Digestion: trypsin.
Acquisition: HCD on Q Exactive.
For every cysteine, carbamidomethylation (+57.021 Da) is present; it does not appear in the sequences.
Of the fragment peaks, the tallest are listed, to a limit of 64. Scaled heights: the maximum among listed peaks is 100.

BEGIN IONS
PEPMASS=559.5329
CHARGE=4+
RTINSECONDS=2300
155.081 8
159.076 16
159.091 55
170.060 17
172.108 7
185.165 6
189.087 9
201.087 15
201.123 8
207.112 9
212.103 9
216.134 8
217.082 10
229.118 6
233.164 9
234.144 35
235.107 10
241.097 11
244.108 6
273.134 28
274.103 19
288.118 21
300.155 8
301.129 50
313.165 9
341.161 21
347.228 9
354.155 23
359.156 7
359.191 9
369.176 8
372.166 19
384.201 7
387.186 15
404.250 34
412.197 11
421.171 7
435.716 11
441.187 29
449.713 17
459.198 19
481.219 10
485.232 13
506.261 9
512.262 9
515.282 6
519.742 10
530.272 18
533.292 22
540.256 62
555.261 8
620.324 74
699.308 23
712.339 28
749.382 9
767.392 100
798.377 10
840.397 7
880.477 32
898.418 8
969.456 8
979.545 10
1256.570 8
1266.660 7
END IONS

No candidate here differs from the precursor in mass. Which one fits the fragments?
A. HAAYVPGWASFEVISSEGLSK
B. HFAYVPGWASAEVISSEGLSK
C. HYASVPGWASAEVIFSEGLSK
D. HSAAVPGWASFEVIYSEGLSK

C, that is, HYASVPGWASAEVIFSEGLSK. Ion matches (b and y): 5 for A, 5 for B, 19 for C and 5 for D.

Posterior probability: 99%
Peak assignments: 155.08 int(PG); 159.08 int(AS); 159.09 W immonium; 189.09 int(SE-28); 201.09 int(AE); 201.12 int(LS); 207.11 int(YA-28); 216.13 y2-18; 217.08 int(SE); 229.12 int(EV); 234.14 y2; 235.11 int(YA); 244.11 int(GW); 273.13 a2; 274.10 int(SEG); 288.12 int(SAE); 300.16 int(AEV); 301.13 b2; 341.16 int(PGW); 347.23 y3; 354.16 b3-18; 359.16 int(ASAE); 372.17 b3; 384.20 y7^2; 387.19 int(SAEV); 404.25 y4; 412.20 int(PGWA); 421.17 int(FSEG); 441.19 b4-18; 449.71 b8^2; 459.20 b4; 485.23 b9^2; 515.28 y5-18; 519.74 b10-18^2; 533.29 y5; 540.26 b5-18; 555.26 b11-18^2; 620.32 y6; 712.34 b7; 749.38 y7-18; 767.39 y7; 880.48 y8; 898.42 b8; 969.46 b9; 979.55 y9; 1256.57 b12; 1266.66 y12